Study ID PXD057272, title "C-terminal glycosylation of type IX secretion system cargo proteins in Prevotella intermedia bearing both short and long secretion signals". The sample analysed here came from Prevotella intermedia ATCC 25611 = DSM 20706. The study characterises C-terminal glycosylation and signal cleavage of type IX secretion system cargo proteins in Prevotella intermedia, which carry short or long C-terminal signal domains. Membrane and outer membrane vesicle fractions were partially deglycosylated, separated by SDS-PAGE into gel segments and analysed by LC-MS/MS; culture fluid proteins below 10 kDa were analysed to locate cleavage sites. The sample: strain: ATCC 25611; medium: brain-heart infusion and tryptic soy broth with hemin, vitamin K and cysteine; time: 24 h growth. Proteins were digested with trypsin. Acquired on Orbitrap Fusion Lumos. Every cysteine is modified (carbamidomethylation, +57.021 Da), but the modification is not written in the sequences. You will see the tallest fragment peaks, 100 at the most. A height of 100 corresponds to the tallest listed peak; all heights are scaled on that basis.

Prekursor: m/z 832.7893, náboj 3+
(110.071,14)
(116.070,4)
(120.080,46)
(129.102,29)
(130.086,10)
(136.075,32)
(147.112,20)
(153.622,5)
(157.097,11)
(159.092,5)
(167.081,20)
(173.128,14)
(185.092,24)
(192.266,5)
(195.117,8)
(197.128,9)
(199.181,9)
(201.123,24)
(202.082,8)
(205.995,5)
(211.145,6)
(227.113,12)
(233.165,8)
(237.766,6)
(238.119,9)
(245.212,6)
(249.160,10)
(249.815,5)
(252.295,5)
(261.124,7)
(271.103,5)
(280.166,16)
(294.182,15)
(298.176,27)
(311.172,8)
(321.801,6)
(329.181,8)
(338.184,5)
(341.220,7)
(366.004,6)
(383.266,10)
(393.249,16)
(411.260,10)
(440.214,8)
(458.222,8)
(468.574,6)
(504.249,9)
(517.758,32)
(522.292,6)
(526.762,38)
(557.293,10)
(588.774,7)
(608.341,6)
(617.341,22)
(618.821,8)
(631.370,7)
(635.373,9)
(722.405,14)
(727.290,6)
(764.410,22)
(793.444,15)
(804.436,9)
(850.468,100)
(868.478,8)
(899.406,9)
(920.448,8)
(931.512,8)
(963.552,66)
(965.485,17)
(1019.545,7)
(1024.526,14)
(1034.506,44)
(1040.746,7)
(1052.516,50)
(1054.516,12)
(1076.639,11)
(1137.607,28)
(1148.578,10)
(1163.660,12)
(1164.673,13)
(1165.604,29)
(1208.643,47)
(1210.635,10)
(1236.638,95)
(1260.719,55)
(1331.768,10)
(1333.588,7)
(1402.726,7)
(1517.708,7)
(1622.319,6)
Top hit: SRPYLFSNSLAPSIIGASLEVFK
Confidence: 0.99
Also possible: -
Mods: none | Molecular formula: C116H182N28O33 | Monoisotopic mass: 2495.3424 Da | Intensity explained: 78% | Bonds covered: 17 of 22 | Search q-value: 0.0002 | Cleavage: one end was not made by the enzyme | Order not shown by the fragments: S1-L5, S7-N8
Ions assigned:
  850.468 y8
  1236.638 b11
  963.552 y9
  1260.719 y12
  1052.516 b9
  1208.643 a11
  120.080 Imm-F
  1034.506 b9-H2O
  526.762 b9(2+)
  517.758 b9-H2O(2+)
  136.075 Imm-Y
  1165.604 b10
  129.102 y1-H2O
  1137.607 a10
  298.176 int(PSI)
  185.092 int(PS)
  201.123 int(SL)
  617.341 b5
  764.410 b6
  167.081 int(PS-H2O)
  147.112 y1
  965.485 b8
  393.249 y3
  280.166 int(PSI-H2O)
  294.182 y2
  793.444 y7
  173.128 int(SL-CO)
  1024.526 a9
  722.405 y6
  1164.673 y11+i
  227.113 b2-NH3
  1163.660 y11
  1076.639 y10
  157.097 int(PS-CO)
  130.086 y1-NH3
  411.260 int(PSII)
  1148.578 b10-NH3
  1331.768 y13
  635.373 y5
  197.128 y3(2+)
  329.181 int(IGAS)
  618.821 b11(2+)
  202.082 int(SN)
  1402.726 b13-H2O
  261.124 int(PY)
  522.292 y4